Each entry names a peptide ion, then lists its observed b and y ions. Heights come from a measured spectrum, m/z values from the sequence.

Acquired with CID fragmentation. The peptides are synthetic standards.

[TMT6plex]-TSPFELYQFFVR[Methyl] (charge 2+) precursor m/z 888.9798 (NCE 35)
331.218 19 b1
418.250 24 b2
435.271 5 y3
515.303 1 b3
582.340 6 y4
662.371 11 b4
680.358 2 y10²⁺
710.398 13 y5
723.874 3 y11²⁺
791.414 62 b5
873.462 37 y6
904.498 53 b6
986.546 51 y7
1067.561 24 b7
1115.588 16 y8
1195.620 26 b8
1262.657 8 y9
1342.688 24 b9
1359.710 100 y10
1446.742 50 y11
1489.756 25 b10
1588.825 20 b11

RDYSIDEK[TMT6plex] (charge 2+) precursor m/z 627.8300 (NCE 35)
272.135 10 b2
376.276 23 y1
435.199 2 b3
505.318 100 y2
522.231 3 b4
549.779 3 y7²⁺
620.345 63 y3
635.315 3 b5
733.429 15 y4
750.342 89 b6
820.461 5 y5
879.384 10 b7
983.525 14 y6
1098.552 22 y7

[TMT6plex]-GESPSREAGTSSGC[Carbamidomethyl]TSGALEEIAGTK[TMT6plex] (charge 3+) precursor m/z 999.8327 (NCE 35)
376.276 10 y1
416.234 8 b2
477.323 6 y2
486.751 3 b7²⁺
503.266 2 b3
534.345 27 y3
545.321 2 y8²⁺
601.304 5 b10²⁺
605.382 32 y4
609.351 3 y10²⁺
716.847 5 b13²⁺
718.466 19 y5
783.406 2 y13²⁺
796.862 5 b14²⁺
843.452 6 b6
847.509 26 y6
855.432 8 y15²⁺
890.902 2 b16²⁺
898.949 6 y16²⁺
919.413 24 b17²⁺
949.472 16 y17²⁺
954.931 24 b18²⁺
972.495 24 b7
976.551 29 y7
977.983 100 y18²⁺
1011.473 10 b19²⁺
1043.532 3 b8
1075.995 48 b20²⁺
1078.023 3 y20²⁺
1089.635 15 y8
1100.553 5 b9
1140.516 79 b21²⁺
1156.073 2 y21²⁺
1160.672 5 y9
1197.058 50 b22²⁺
1201.601 6 b10
1217.694 10 y10
1232.577 53 b23²⁺
1248.116 11 y23²⁺
1261.087 8 b24²⁺
1288.633 6 b11
1291.632 23 y24²⁺
1304.726 5 y11
1311.611 19 b25²⁺
1356.153 5 y25²⁺
1375.665 8 b12
1405.774 3 y12
1432.687 5 b13
1592.717 3 b14
1796.890 2 y16

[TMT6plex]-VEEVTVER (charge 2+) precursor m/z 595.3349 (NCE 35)
175.119 27 y1
302.177 3 y5²⁺
304.162 3 y2
329.239 34 b1
403.230 6 y3
431.219 2 y7²⁺
458.281 43 b2
504.278 11 y4
587.324 76 b3
603.346 48 y5
686.392 44 b4
732.389 40 y6
787.440 56 b5
861.431 61 y7
886.508 36 b6
1015.551 100 b7

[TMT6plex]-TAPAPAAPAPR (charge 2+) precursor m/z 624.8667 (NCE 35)
272.172 2 y2
331.218 23 b1
340.198 3 y7²⁺
402.255 35 b2
424.243 1 y9²⁺
440.262 9 y4
511.299 4 y5
570.345 16 b4
582.336 1 y6
679.389 19 y7
738.435 9 b6
750.426 9 y8
809.472 28 b7
847.478 100 y9
918.516 40 y10
977.562 20 b9
1074.615 1 b10

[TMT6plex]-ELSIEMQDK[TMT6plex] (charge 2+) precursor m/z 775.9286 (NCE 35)
359.213 42 b1
375.704 2 y4²⁺
376.276 100 y1
472.297 30 b2
491.303 15 y2
559.329 41 b3
619.361 19 y3
672.413 30 b4
750.402 47 y4
801.456 54 b5
879.444 42 y5
932.496 18 b6
992.528 20 y6
1060.555 14 b7
1079.560 41 y7
1175.582 88 b8
1192.645 29 y8

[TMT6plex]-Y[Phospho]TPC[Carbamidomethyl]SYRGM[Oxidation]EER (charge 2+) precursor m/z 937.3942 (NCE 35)
304.162 37 y2
433.204 5 y3
473.200 45 b1
522.232 2 y8²⁺
574.248 78 b2
602.248 5 y9²⁺
619.267 21 b7²⁺
637.261 66 y5
650.774 19 y10²⁺
671.300 13 b3
701.298 22 y11²⁺
721.296 3 b9²⁺
785.817 10 b10²⁺
793.362 35 y6
831.331 42 b4
850.338 24 b11²⁺
918.363 9 b5
956.425 20 y7
1043.458 29 y8
1081.426 3 b6
1203.488 7 y9
1237.527 85 b7
1294.549 9 b8
1300.541 100 y10
1401.589 35 y11
1441.584 12 b9
1570.627 59 b10
1699.669 52 b11

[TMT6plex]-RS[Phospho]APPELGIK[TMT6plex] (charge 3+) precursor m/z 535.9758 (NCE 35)
193.639 4 b1²⁺
277.138 6 b2²⁺
312.657 10 b3²⁺
361.183 7 b4²⁺
376.276 46 y1
386.271 7 b1
409.710 3 b5²⁺
443.284 11 y6²⁺
474.231 60 b6²⁺
489.360 22 y2
491.810 100 y7²⁺
527.329 28 y8²⁺
530.773 1 b7²⁺
546.381 71 y3
553.270 6 b2
559.284 25 b8²⁺
615.826 22 b9²⁺
624.307 12 b3
659.465 41 y4
721.360 1 b4
788.508 6 y5
885.561 17 y6
947.455 2 b6
982.613 6 y7
1053.651 2 y8

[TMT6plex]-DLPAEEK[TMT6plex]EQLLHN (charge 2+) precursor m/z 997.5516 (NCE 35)
345.197 16 b1
383.204 1 y3
458.281 16 b2
496.288 1 y4
555.334 2 b3
621.361 2 b7²⁺
624.346 1 y5
626.371 4 b4
685.882 4 b8²⁺
749.911 29 b9²⁺
753.389 1 y6
755.414 10 b5
768.915 4 y11²⁺
806.453 59 b10²⁺
825.457 10 y12²⁺
862.995 100 b11²⁺
884.456 9 b6
931.525 50 b12²⁺
1110.647 6 y7
1239.689 6 y8
1241.714 4 b7
1368.732 2 y9
1370.757 9 b8
1439.769 1 y10
1498.815 5 b9
1536.822 12 y11
1611.899 7 b10
1649.906 7 y12
1724.984 11 b11

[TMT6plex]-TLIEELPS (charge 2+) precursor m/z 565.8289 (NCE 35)
203.103 34 y2
316.187 2 y3
815.471 8 b5
928.555 100 b6

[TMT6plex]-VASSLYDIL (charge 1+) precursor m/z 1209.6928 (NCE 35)
400.276 3 b2
487.308 4 b3
574.340 8 b4
687.424 15 b5
850.487 15 b6
965.514 100 b7
1078.598 60 b8

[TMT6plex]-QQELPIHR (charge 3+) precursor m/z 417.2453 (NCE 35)
175.119 3 y1
261.661 50 y4²⁺
312.178 5 y2
318.203 24 y5²⁺
358.229 3 b1
425.262 4 y3
486.287 8 b2
522.315 100 y4
538.309 4 b7²⁺
615.330 72 b3
635.399 4 y5
728.414 17 b4

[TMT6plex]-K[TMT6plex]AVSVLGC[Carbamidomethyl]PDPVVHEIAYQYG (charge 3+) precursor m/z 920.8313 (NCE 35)
367.161 1 y3
379.270 2 b3²⁺
422.786 3 b4²⁺
472.321 6 b5²⁺
528.863 8 b6²⁺
530.225 2 y4
557.373 5 b7²⁺
587.428 1 b1
637.389 17 b8²⁺
638.322 3 y11²⁺
658.465 2 b2
714.346 2 y6
743.429 49 b10²⁺
744.362 57 y13²⁺
757.534 2 b3
791.955 1 b11²⁺
841.489 100 b12²⁺
843.388 3 y7
844.566 2 b4
852.888 1 y15²⁺
891.023 13 b13²⁺
909.430 1 y16²⁺
943.634 2 b5
958.964 1 y17²⁺
959.553 6 b14²⁺
980.447 4 y8
1024.074 10 b15²⁺
1056.718 3 b6
1079.516 2 y9
1080.616 19 b16²⁺
1113.740 3 b7
1116.135 26 b17²⁺
1197.666 24 b18²⁺
1261.696 15 b19²⁺
1273.770 3 b8
1275.637 8 y11
1485.850 3 b10
1487.717 4 y13
1704.769 1 y15